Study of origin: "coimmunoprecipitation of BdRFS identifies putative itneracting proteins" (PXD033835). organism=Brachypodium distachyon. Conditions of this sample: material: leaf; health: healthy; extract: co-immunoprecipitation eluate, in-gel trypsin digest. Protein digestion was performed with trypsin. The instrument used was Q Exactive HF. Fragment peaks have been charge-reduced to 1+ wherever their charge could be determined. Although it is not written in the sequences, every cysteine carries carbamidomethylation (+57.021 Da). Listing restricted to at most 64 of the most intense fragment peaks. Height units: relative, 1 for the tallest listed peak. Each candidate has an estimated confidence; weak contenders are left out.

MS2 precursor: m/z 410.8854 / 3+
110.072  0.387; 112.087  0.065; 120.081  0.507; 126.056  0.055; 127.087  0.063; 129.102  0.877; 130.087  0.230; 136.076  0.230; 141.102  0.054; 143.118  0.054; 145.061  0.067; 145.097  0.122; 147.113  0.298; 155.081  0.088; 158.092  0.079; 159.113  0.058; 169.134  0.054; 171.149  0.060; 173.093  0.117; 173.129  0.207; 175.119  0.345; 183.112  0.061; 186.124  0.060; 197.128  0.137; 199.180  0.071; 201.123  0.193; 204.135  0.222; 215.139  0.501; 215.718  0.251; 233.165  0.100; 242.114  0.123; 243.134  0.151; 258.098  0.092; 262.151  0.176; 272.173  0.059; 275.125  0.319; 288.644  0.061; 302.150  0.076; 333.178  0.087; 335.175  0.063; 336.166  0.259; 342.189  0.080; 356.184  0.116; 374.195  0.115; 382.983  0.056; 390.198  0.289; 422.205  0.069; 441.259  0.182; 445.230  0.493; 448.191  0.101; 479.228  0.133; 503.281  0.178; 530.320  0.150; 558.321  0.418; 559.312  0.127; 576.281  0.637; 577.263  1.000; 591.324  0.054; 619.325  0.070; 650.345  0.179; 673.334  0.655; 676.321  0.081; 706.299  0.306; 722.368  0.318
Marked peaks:
- 147.113: y(1) +K
- 204.135: y(2) +G
- 335.175: y(3) +M
- 422.205: y(4) +S
- 479.228: y(5) +G
- 576.281: y(6) +P
- 288.644: y(6)++
- 673.334: y(7) +P
- 275.125: b(2) +HH
- 374.195: b(3) +V
- 445.230: b(4) +A
- 129.102: y(1)-H2O
- 130.087: y(1)-NH3
- 186.124: y(2)-H2O
- 356.184: b(3)-H2O
- 242.114: internal PGS
- 110.072: imm. H
Peptide matches:
- HHVALPPGSMGK (0.99)
Modified residues: none
Share of listed intensity explained: 38%
Bonds covered: 10 of 11
Precursor neutral mass: 1229.634 Da
Order not fixed by the main ion series: none